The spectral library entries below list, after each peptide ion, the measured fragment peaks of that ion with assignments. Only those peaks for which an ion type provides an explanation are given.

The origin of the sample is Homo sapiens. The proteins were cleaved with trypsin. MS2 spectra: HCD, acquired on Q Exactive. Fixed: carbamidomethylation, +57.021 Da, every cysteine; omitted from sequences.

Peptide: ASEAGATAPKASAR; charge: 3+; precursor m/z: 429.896
mz[929.523] = 12 y10+
mz[801.460] = 26 y8+
mz[700.412] = 26 y7+
mz[629.376] = 100 y6+
mz[608.822] = 12 y13++
mz[565.305] = 13 y12++
mz[556.302] = 17 y12-H2O++
mz[532.321] = 10 y5+
mz[500.783] = 57 y11++
mz[465.264] = 55 y10++
mz[436.752] = 11 y9++
mz[404.227] = 20 y4+
mz[401.233] = 18 y8++
mz[350.711] = 13 y7++
mz[315.193] = 36 y6++
mz[301.152] = 9 int AGAT
mz[288.119] = 9 b3+
mz[270.109] = 17 b3-H2O+
mz[230.114] = 13 int GAT
mz[212.104] = 19 int GAT-H2O
mz[200.104] = 10 int AGA
mz[175.120] = 45 y1+
mz[159.077] = 37 b2+
mz[158.093] = 8 y1-NH3+
mz[141.066] = 15 b2-H2O+
mz[131.082] = 52 a2+
Probability: 0.99

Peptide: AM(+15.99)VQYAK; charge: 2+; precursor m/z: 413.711
mz[755.378] = 7 y6+
mz[691.376] = 8 y6-CH4SO+
mz[616.312] = 8 b6-CH4SO+
mz[608.342] = 54 y5+
mz[545.272] = 6 b5-CH4SO+
mz[509.274] = 15 y4+
mz[492.246] = 14 y4-NH3+
mz[491.265] = 7 y4-H2O+
mz[462.233] = 5 int VQYA
mz[391.201] = 15 int VQY
mz[381.214] = 32 y3+
mz[378.194] = 4 y6++
mz[363.168] = 4 int QYA
mz[346.193] = 14 y6-CH4SO++
mz[254.151] = 6 b3-CH4SO+
mz[219.080] = 27 b2+
mz[218.151] = 29 y2+
mz[201.124] = 8 y2-NH3+
mz[200.140] = 6 y2-H2O+
mz[155.082] = 25 b2-CH4SO+
mz[147.113] = 46 y1+
mz[136.076] = 14 imm Y
mz[130.087] = 30 y1-NH3+
mz[129.103] = 100 y1-H2O+
Probability: 0.99

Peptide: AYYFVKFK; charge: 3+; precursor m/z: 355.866
mz[831.478] = 5 y6+
mz[668.416] = 20 y5+
mz[521.347] = 14 y4+
mz[422.278] = 9 y3+
mz[416.243] = 4 y6++
mz[404.269] = 2 y3-H2O+
mz[375.240] = 4 int FVK
mz[334.710] = 2 y5++
mz[327.136] = 4 int YY
mz[311.140] = 5 int YF
mz[299.140] = 18 int YY-CO
mz[294.182] = 12 y2+
mz[283.145] = 14 int YF-CO
mz[276.171] = 3 y2-H2O+
mz[247.145] = 1 int FV
mz[235.108] = 2 b2+
mz[228.171] = 4 int VK
mz[219.150] = 3 int FV-CO
mz[207.114] = 20 a2+
mz[147.113] = 4 y1+
mz[136.076] = 100 imm Y
mz[130.087] = 3 y1-NH3+
mz[129.103] = 19 y1-H2O+
mz[120.081] = 12 imm F
Probability: 0.99